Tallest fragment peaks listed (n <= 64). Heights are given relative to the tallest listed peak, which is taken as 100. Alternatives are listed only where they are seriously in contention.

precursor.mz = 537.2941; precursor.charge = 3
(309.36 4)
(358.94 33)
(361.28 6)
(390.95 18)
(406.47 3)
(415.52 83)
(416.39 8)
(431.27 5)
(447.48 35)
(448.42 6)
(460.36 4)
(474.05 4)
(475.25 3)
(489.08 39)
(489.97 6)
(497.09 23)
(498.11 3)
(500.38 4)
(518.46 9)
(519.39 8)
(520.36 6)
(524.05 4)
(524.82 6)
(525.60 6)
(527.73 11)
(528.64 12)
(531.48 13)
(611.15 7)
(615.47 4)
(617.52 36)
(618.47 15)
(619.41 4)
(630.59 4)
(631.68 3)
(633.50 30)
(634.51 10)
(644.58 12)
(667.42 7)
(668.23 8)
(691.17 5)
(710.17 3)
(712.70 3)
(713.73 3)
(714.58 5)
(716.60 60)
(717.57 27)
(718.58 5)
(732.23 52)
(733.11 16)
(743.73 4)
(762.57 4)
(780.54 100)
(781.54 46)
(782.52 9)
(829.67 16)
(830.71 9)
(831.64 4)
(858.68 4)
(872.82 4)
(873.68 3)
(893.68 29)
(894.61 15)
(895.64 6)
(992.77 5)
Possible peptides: {"RPYTVVLFDEIEK via the M+1 peak": "fairly confident", "DLPAHM[Oxidation]VLVSAAEIK": "doubtful"}
The evidence is split between these peptides.
PTMs: none
Calculated monoisotopic mass: 1607.8559 Da
Explained intensity: 75%
Bond coverage: 6 of 12
Order not shown by the fragments: R1-V5, D9-E10, I11-E12
Fragment annotation under the best match:
b5++ 309.36
b6++ 358.94
y6++ 390.95
b7++ 415.52
y7++ 447.48
b8++ 489.08
y8++ 497.09
y4 or b4 518.46
b10++ 611.15
y5-H2O 615.47
b5 617.52
b5 M+1 618.47
y5 633.50
y5 M+1 634.51
b6 716.60
b6 M+1 717.57
b12++ 732.23
y6-H2O 762.57
y6 780.54
y6 M+1 781.54
b7 829.67
b7 M+1 830.71
y7 893.68
y7 M+1 894.61
y8 992.77

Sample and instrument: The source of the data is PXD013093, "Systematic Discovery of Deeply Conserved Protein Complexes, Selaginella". The material is from Selaginella moellendorffii. Conditions of this sample: run type: fraction series; material: green tissue; extract: native protein extract, size exclusion chromatography; fraction: SEC fraction 20. Peptides were generated by digestion with trypsin. Instrument: Orbitrap Fusion Lumos. Fragment tolerance: 0.5 m/z.